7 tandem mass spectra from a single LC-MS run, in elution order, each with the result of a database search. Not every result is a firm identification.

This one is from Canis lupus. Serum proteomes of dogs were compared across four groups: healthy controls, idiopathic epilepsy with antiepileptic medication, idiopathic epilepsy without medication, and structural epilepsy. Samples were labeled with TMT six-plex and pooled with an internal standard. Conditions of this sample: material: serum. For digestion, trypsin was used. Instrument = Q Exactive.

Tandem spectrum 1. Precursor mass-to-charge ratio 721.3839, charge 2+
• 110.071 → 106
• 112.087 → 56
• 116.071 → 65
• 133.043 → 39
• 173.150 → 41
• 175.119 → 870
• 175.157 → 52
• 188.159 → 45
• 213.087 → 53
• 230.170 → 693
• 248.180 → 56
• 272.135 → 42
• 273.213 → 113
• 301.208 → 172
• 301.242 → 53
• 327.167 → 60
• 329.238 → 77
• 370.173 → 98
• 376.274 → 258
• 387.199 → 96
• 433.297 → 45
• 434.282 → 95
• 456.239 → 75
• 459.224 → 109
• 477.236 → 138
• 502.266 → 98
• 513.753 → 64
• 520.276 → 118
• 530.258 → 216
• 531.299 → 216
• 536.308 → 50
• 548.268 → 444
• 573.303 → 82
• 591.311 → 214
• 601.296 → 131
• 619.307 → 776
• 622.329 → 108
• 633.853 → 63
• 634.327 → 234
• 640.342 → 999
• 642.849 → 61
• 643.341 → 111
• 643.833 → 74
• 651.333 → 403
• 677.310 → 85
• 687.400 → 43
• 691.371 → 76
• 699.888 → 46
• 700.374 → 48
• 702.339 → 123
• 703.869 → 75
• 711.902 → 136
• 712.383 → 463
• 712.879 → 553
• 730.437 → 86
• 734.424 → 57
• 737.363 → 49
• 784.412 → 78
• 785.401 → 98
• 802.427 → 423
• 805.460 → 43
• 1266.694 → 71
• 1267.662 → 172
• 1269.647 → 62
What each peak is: 175.119: y(1) +R | 387.199: y(3) +PD | 640.342: y(6) +PGV | 456.239: y(8)++ +RD | 513.753: y(9)++ +N[Deamidated] | 329.238: b(1) +[TMT6plex]-V | 531.299: b(3) +SN[Deamidated] | 687.400: b(4) +R | 802.427: b(5) +D | 634.327: b(10)++ | 272.135: y(2)-H2O | 370.173: y(3)-NH3 | 622.329: y(6)-H2O | 737.363: y(7)-H2O | 548.268: y(10)-H2O++ | 784.412: b(5)-H2O | 785.401: b(5)-NH3 | 301.242: a(1) | 712.383: p-H2O++ | 213.087: int(DP) | 112.087: R-NH3 immonium | 230.170: intact tag | 712.879: p-H2O++ isotope
Best hit: [TMT6plex]-VSN[Deamidated]RDPGVPDR (firm, 99%)
Mods: a TMT 6/10/11-plex tag on the N-terminus and deamidation on N3 | Mass error: +0.6 ppm | Residues whose order the peaks leave open: P6-V8, P9-D10

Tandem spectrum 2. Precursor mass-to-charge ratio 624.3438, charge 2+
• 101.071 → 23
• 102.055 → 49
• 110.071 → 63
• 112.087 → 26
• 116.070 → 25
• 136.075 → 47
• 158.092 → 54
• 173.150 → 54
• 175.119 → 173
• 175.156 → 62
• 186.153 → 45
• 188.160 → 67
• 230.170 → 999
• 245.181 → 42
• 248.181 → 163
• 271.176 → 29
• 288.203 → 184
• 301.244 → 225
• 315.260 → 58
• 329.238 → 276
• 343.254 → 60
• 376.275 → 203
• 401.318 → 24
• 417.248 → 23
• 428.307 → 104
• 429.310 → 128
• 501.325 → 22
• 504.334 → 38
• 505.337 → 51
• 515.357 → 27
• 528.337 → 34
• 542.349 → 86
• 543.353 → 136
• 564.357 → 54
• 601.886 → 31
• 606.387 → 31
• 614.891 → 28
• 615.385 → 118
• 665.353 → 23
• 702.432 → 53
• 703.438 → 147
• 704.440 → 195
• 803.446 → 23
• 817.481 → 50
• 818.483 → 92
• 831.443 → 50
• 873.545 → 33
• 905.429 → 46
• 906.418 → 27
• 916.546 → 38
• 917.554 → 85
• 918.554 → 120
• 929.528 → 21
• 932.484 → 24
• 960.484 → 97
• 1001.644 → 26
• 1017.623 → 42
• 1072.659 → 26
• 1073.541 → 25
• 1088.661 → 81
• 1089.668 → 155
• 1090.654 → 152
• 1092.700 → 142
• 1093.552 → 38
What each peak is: 175.119: y(1) +R | 288.203: y(2) +L | 417.248: y(3) +E | 905.429: y(8) | 343.254: b(1) +[TMT6plex]-L | 528.337: b(3) +GQ | 831.443: b(6) +SSE | 960.484: b(7) +E | 158.092: y(1)-NH3 | 271.176: y(2)-NH3 | 315.260: a(1) | 803.446: a(6) | 932.484: a(7) | 101.071: Q immonium | 102.055: E immonium | 112.087: R-NH3 immonium | 230.170: intact tag
Best hit: [TMT6plex]-LGQSSEELR (fair, 65%)

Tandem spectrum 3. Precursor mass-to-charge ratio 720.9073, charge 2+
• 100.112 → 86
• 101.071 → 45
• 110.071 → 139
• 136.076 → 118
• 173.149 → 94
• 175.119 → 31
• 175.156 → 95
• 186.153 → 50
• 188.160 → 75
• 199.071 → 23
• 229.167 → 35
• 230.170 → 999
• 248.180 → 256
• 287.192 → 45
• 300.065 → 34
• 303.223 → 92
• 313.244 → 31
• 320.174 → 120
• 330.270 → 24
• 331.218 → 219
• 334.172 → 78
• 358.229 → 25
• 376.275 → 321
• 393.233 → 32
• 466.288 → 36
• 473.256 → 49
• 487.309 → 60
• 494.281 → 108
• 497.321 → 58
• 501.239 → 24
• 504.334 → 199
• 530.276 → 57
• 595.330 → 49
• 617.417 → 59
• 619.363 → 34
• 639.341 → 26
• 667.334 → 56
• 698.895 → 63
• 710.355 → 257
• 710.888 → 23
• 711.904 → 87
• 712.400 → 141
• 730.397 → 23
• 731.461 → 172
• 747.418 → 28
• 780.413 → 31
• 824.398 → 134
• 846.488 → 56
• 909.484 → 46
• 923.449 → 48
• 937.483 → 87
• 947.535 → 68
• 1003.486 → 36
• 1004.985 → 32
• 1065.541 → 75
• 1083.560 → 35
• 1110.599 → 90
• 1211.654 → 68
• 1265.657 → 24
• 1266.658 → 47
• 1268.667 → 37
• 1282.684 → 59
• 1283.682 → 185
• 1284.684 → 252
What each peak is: 376.275: y(1) +K[TMT6plex] | 504.334: y(2) +Q | 617.417: y(3) +L | 731.461: y(4) +N | 846.488: y(5) +D | 947.535: y(6) +T | 1110.599: y(7) +Y | 331.218: b(1) +[TMT6plex]-T | 494.281: b(2) +Y | 595.330: b(3) +T | 710.355: b(4) +D | 824.398: b(5) +N | 937.483: b(6) +L | 1065.541: b(7) +Q | 487.309: y(2)-NH3 | 303.223: a(1) | 466.288: a(2) | 909.484: a(6) | 711.904: p-H2O++ | 712.400: p-NH3++ | 101.071: Q immonium | 136.076: Y immonium | 230.170: intact tag
Best hit: [TMT6plex]-TYTDNLQK[TMT6plex] (firm, 99%)
Mods: a TMT 6/10/11-plex tag on the N-terminus and a TMT 6/10/11-plex tag on K8 | Mass error: -1.8 ppm | From protein: Apolipoprotein A-IV (APOA4, A0A8P0SHW2) | Residues whose order the peaks leave open: none

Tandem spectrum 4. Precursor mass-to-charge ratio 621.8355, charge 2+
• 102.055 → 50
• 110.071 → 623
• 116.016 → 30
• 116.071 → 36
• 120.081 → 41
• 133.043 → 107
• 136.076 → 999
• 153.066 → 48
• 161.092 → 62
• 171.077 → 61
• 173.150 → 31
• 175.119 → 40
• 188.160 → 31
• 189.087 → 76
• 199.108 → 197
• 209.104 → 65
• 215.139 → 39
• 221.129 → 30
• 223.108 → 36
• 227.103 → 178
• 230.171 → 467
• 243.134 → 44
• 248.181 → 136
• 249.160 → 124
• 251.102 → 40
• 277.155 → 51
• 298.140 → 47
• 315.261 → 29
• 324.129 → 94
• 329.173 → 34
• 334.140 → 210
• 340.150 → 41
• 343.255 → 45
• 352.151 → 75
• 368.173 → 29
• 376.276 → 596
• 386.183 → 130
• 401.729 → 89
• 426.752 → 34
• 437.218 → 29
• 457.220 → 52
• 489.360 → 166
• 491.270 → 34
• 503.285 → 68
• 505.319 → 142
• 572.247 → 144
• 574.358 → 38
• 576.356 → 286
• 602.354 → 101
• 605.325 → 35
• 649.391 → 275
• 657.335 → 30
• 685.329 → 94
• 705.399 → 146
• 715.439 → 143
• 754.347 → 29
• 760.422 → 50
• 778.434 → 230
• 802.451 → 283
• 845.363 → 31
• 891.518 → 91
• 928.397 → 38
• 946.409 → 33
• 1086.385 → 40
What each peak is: 376.276: y(1) +K[TMT6plex] | 489.360: y(2) +I | 649.391: y(3) +C[Carbamidomethyl] | 778.434: y(4) +E | 891.518: y(5) +L | 189.087: b(2) +TS | 352.151: b(3) +Y | 760.422: y(4)-H2O | 171.077: b(2)-H2O | 334.140: b(3)-H2O | 161.092: a(2) | 102.055: E immonium | 133.043: C(cam) immonium | 136.076: Y immonium | 230.171: intact tag
Best hit: TSYLEC[Carbamidomethyl]IK[TMT6plex] (firm, 99%)
Mods: carbamidomethylation on C6 and a TMT 6/10/11-plex tag on K8 | Mass error: +2.9 ppm | Residues whose order the peaks leave open: T1-S2

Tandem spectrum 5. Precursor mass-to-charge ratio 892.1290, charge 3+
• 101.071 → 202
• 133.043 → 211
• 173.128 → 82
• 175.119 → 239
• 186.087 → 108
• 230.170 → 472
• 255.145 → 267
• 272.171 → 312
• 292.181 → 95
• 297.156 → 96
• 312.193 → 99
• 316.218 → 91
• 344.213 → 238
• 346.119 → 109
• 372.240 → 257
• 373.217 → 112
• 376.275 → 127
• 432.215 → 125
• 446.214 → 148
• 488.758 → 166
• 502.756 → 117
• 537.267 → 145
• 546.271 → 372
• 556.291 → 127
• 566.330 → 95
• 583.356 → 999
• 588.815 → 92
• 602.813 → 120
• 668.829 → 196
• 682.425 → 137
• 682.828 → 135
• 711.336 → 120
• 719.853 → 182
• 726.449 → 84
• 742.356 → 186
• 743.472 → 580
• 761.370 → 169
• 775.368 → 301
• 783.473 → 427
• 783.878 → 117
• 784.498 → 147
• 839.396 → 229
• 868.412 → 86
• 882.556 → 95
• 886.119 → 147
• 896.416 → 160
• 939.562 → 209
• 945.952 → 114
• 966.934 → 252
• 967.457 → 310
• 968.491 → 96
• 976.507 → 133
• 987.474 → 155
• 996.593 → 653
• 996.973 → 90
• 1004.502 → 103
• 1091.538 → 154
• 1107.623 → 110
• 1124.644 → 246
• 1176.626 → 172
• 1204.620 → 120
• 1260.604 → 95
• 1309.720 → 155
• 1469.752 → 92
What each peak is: 175.119: y(1) +R | 272.171: y(2) +P | 373.217: y(3) +T | 583.356: y(5) +PL | 292.181: y(5)++ | 682.425: y(6) +V | 783.473: y(7) +T | 939.562: y(9) +GV | 1124.644: y(11) +QG | 1309.720: y(13) +GQ | 1469.752: y(14) +C[Carbamidomethyl] | 446.214: b(5)++ | 1004.502: b(6) +I | 502.756: b(6)++ | 1091.538: b(7) +S | 546.271: b(7)++ | 1204.620: b(8) +L | 602.813: b(8)++ | 682.828: b(9)++ +C[Carbamidomethyl] | 711.336: b(10)++ +G | 775.368: b(11)++ +Q | 839.396: b(12)++ +Q | 896.416: b(14)++ +GG | 945.952: b(15)++ +V | 255.145: y(2)-NH3 | 566.330: y(5)-NH3 | 1107.623: y(11)-NH3 | 987.474: b(6)-NH3 | 537.267: b(7)-H2O++ | 976.507: a(6) | 1176.626: a(8) | 886.119: p-NH3+++ | 186.087: int(GQ) | 312.193: int(PLT) | 346.119: int(C[Carbamidomethyl]GQ) | 101.071: Q immonium | 133.043: C(cam) immonium | 230.170: intact tag
Best hit: [TMT6plex]-REEC[Carbamidomethyl]SISLC[Carbamidomethyl]GQQGGVTVPLTPR picked at isotope +1 (firm, 99%)
Mods: a TMT 6/10/11-plex tag on the N-terminus, carbamidomethylation on C4 and carbamidomethylation on C9 | From protein: Prothrombin (F2, A0A8C0SEK6) | Residues whose order the peaks leave open: R1-S5, P18-L19

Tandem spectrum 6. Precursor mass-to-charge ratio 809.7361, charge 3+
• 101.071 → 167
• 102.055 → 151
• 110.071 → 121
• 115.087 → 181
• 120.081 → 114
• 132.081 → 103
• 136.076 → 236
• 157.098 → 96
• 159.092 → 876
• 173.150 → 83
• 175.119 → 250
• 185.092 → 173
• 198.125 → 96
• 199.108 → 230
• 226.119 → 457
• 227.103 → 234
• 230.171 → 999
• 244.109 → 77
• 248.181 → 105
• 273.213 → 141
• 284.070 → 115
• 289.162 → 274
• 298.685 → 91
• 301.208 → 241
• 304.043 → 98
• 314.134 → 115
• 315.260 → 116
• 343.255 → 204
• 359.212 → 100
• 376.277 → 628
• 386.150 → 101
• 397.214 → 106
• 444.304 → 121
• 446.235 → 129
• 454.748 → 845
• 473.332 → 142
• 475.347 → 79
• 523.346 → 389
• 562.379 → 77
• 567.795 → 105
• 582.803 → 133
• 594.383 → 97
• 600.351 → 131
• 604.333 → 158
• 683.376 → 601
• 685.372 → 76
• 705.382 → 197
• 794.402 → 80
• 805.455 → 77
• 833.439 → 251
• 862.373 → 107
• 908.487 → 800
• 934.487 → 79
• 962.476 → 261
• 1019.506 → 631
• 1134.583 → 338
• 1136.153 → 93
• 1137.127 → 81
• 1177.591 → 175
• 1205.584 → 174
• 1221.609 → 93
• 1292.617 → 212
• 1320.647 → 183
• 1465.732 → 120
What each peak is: 376.277: y(1) +K[TMT6plex] | 523.346: y(2) +F | 683.376: y(3) +C[Carbamidomethyl] | 908.487: y(5) +PQ | 454.748: y(5)++ | 1134.583: y(7) +PE | 567.795: y(7)++ | 1221.609: y(8) +S | 343.255: b(1) +[TMT6plex]-I | 444.304: b(2) +T | 604.333: b(3) +C[Carbamidomethyl] | 705.382: b(4) +T | 833.439: b(5) +Q | 962.476: b(6) +E | 1019.506: b(7) +G | 1205.584: b(8) +W | 1292.617: b(9) +S | 794.402: y(4)-NH3 | 446.235: y(5)-NH3++ | 315.260: a(1) | 934.487: a(6) | 1177.591: a(8) | 157.098: int(SP-CO) | 185.092: int(SP) | 198.125: int(PQ-CO) | 199.108: int(PE-CO) | 226.119: int(PQ) | 227.103: int(PE) | 244.109: int(GW) | 314.134: int(SPE) | 386.150: int(PQC[Carbamidomethyl]) | 101.071: Q immonium | 102.055: E immonium | 120.081: F immonium | 159.092: W immonium | 230.171: intact tag
Best hit: [TMT6plex]-ITC[Carbamidomethyl]TQEGWSPEPQC[Carbamidomethyl]FK[TMT6plex] picked at isotope +1 (firm, 99%)
Mods: a TMT 6/10/11-plex tag on the N-terminus, carbamidomethylation on C3, carbamidomethylation on C14 and a TMT 6/10/11-plex tag on K16 | Residues whose order the peaks leave open: P10-E11, P12-Q13

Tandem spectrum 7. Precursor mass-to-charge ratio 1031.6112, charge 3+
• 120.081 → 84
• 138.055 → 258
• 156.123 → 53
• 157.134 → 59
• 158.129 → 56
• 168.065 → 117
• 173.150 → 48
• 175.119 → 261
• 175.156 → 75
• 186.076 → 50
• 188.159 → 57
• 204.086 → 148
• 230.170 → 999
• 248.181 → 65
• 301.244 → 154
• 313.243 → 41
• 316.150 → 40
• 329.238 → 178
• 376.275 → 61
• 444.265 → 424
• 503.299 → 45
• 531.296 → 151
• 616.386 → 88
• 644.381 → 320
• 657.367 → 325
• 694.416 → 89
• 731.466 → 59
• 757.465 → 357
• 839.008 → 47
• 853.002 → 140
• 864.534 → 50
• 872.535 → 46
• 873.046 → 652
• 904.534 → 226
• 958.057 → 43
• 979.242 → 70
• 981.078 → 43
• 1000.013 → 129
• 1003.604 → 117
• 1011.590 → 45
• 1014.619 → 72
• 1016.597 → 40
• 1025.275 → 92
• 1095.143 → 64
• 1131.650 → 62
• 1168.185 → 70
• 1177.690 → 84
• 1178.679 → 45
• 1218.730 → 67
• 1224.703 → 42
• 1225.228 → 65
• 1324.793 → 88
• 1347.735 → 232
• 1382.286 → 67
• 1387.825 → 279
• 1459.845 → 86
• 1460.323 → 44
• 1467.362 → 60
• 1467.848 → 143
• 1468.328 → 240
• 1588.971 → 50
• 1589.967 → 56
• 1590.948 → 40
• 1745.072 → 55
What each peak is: 175.119: y(1) +R | 503.299: y(4) +QTV | 657.367: y(6) +PG | 1014.619: y(7) +K[TMT6plex] | 1177.690: y(8) +Y | 1387.825: y(10) +PI | 694.416: y(10)++ | 1745.072: y(11) +K[TMT6plex] | 873.046: y(11)++ | 981.078: y(13)++ +TD | 1168.185: y(16)++ +FVQ | 1324.793: y(19)++ +SLI | 1382.286: y(20)++ +D | 329.238: b(1) +[TMT6plex]-V | 444.265: b(2) +D | 531.296: b(3) +S | 644.381: b(4) +L | 757.465: b(5) +I | 904.534: b(6) +F | 1003.604: b(7) +V | 1131.650: b(8) +Q | 1347.735: b(10) +TD | 853.002: b(11)++ +K[TMT6plex] | 958.057: b(13)++ +PI | 864.534: y(11)-NH3++ | 301.244: a(1) | 616.386: a(4) | 1025.275: p-H2O+++ | 316.150: int(DSL) | 731.466: int(K[TMT6plex]PIY) | 120.081: F immonium | 230.170: intact tag
Best hit: [TMT6plex]-VDSLIFVQTDK[TMT6plex]PIYK[TMT6plex]PGQTVR picked at isotope +1 (firm, 99%)
Mods: a TMT 6/10/11-plex tag on the N-terminus, a TMT 6/10/11-plex tag on K11 and a TMT 6/10/11-plex tag on K15 | Residues whose order the peaks leave open: T9-D10, P12-I13, P16-G17, Q18-V20